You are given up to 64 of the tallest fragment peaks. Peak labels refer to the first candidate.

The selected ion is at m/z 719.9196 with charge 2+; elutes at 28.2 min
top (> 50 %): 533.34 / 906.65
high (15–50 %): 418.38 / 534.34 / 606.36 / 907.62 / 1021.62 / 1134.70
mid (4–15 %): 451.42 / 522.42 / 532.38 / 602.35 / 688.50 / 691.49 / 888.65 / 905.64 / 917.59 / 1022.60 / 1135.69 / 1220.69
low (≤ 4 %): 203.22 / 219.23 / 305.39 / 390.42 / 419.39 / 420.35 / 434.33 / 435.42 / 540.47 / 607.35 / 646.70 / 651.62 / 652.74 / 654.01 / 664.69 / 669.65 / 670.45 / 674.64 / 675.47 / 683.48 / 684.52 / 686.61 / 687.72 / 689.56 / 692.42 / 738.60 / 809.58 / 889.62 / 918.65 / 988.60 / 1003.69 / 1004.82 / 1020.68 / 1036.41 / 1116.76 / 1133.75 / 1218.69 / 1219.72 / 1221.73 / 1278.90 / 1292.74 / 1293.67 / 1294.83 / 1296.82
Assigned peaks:
  451.42 y1 +K(+304.21)
  522.42 y2 +A
  738.60 y4 +SE
  809.58 y5 +A
  906.65 y6 +P
  1021.62 y7 +D
  418.38 b1 +(+304.21)-I
  533.34 b2 +D
  917.59 b6
  988.60 b7 +A
  434.33 y1-NH3
  888.65 y6-H2O
  683.48 b4-H2O
  390.42 a1
  419.39 b1 isotope
  534.34 b2 isotope
  907.62 y6 isotope
  918.65 b6 isotope
  1022.60 y7 isotope
Rank 1: (+304.21)-IDPASEAK(+304.21) [99%]
Chemical formula: C49[13C]14H107N15[15N]2O20; Theoretical neutral mass: 1437.8289 Da; Precursor mass error: -2.9 ppm; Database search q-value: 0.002; Precursor neutral mass: 1437.825 Da; Residues the ladder does not order: S5-E6

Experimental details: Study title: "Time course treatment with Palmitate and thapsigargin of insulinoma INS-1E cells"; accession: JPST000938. Derived from Rattus rattus. The sample: material: INS-1E insulinoma cells; strain: INS-1E. Digestion was done with trypsin. The mass spectrometer used was LTQ Orbitrap Velos, with CID as the fragmentation method. Expect fragment mass errors of up to 0.5 m/z.